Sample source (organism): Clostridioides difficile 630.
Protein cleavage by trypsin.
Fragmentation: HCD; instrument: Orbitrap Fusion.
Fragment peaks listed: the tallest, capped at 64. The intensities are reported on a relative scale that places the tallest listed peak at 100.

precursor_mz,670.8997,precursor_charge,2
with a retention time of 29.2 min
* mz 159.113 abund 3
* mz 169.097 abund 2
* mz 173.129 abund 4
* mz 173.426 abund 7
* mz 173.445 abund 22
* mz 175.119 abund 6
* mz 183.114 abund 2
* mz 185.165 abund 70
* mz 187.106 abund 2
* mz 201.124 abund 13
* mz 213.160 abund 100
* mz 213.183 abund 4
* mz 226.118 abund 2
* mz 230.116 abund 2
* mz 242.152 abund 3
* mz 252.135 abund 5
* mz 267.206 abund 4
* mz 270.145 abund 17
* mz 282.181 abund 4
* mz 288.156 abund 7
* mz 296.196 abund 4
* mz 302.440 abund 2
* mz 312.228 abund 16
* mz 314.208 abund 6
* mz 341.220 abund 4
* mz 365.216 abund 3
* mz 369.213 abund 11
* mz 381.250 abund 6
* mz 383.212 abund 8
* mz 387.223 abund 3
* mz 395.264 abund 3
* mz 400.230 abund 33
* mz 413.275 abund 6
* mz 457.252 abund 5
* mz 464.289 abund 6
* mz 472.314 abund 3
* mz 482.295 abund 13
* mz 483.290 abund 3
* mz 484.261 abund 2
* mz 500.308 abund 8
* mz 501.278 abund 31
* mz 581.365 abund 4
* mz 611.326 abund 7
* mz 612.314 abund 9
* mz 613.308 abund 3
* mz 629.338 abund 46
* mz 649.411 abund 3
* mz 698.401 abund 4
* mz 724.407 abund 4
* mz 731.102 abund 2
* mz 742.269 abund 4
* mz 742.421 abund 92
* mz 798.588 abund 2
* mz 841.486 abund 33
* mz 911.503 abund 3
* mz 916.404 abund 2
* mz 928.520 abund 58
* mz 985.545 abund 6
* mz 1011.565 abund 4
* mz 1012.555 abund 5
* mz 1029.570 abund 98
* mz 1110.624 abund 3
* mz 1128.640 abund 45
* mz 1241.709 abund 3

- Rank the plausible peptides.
  VLVTSVLQTPAGR (very high, 99%)

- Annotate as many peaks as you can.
  internal-SV-CO 159.113, internal-PA 169.097, internal-VT-CO 173.129, y1 175.119, internal-VT-H2O 183.114, a2 185.165, internal-SV 187.106, internal-VT 201.124, b2 213.160, internal-PAG 226.118, internal-QT 230.116, internal-LQ 242.152, internal-TPA-H2O 252.135, internal-TPA 270.145, internal-VTS 288.156, internal-LVT-H2O 296.196, b3 312.228, internal-LVT 314.208, internal-VLQ 341.220, internal-VTSV 387.223, b4-H2O 395.264, y4 400.230, b4 413.275, a5 472.314, b5-H2O 482.295, b5 500.308, y5 501.278, b6-H2O 581.365, y6-H2O 611.326, y6-NH3 612.314, y6 629.338, y7-H2O 724.407, y7 742.421, y8 841.486, y9-NH3 911.503, y9 928.520, y10-H2O 1011.565, y10 1029.570, y11-H2O 1110.624, y11 1128.640

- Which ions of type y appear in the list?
  y1, y4, y5, y6, y7, y8, y9, y10 and y11.

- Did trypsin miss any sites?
  No missed sites.

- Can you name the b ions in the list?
  b2, b3, b4 and b5.

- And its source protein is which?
  Membrane protein (CD630_00290, Q18CB1), residues 344 to 356.